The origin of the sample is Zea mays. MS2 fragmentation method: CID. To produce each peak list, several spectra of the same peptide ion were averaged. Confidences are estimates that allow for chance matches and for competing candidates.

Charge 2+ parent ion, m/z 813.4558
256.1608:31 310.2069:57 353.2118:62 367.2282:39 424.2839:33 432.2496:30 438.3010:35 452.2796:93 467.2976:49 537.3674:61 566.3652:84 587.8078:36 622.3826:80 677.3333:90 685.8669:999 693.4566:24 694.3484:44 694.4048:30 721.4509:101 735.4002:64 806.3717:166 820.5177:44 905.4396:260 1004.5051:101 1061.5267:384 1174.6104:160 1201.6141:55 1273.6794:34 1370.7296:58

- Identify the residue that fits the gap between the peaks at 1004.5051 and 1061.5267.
  The gap is 57.0216, which matches glycine (G), residue mass 57.0215.

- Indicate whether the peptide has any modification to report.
  No modification to report.

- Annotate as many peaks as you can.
  m/z 432.2496: y4
m/z 677.3333: y6 +NM
m/z 806.3717: y7 +E
m/z 905.4396: y8 +V
m/z 1004.5051: y9 +V
m/z 1061.5267: y10 +G
m/z 1174.6104: y11 +L
m/z 587.8078: y11^2
m/z 1273.6794: y12 +V
m/z 1370.7296: y13 +P
m/z 685.8669: y13^2
m/z 735.4002: y14^2 +V
m/z 256.1608: b3 +VGV
m/z 353.2118: b4 +P
m/z 452.2796: b5 +V
m/z 622.3826: b7 +LG
m/z 721.4509: b8 +V
m/z 820.5177: b9 +V
m/z 424.2839: a5
m/z 693.4566: a8
m/z 310.2069: int PVL
m/z 367.2282: int PVLG

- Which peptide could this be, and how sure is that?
  VGVPVLGVVENMSGLR (confidence 0.99)

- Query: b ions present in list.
  b3, b4, b5, b7, b8 and b9.

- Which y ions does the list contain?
  y4, y6, y7, y8, y9, y10, y11, y12, y13 and y14.